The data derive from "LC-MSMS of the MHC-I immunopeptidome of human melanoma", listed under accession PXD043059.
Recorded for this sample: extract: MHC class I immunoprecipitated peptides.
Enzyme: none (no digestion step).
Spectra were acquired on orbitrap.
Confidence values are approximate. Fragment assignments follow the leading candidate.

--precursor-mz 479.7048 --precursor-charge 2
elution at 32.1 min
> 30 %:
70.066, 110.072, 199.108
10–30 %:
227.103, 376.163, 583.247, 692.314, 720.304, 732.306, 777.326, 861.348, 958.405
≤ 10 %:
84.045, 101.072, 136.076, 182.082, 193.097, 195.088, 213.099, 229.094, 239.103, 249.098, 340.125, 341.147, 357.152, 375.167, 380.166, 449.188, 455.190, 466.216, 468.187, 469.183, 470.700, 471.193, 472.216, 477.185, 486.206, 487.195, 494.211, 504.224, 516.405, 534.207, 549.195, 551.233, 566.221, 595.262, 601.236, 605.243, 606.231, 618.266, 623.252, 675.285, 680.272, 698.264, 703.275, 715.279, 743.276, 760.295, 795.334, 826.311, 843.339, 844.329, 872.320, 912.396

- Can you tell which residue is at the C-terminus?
  It is tyrosine (Y).

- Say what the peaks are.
  182.082 (y1 +Y) | 239.103 (y2 +G) | 376.163 (y3 +H) | 504.224 (y4 +Q) | 618.266 (y5 +N) | 732.306 (y6 +N) | 861.348 (y7 +E) | 227.103 (b2 +PE) | 341.147 (b3 +N) | 455.190 (b4 +N) | 583.247 (b5 +Q) | 720.304 (b6 +H) | 777.326 (b7 +G) | 487.195 (y4-NH3) | 601.236 (y5-NH3) | 715.279 (y6-NH3) | 843.339 (y7-H2O) | 844.329 (y7-NH3) | 566.221 (b5-NH3) | 703.275 (b6-NH3) | 760.295 (b7-NH3) | 380.166 (b7-H2O(2+)) | 199.108 (a2) | 692.314 (a6) | 470.700 (precursor-H2O(2+)) | 471.193 (precursor-NH3(2+)) | 958.405 (precursor) | 195.088 (HG internal) | 229.094 (NN internal) | 357.152 (NNQ internal) | 494.211 (NNQH internal) | 70.066 (P immonium) | 84.045 (E-H2O immonium) | 101.072 (Q immonium) | 110.072 (H immonium) | 136.076 (Y immonium)

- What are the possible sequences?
    PENNQHGY 0.99

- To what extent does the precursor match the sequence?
  Error in ppm: +1.0 (calculated m/z 479.7043).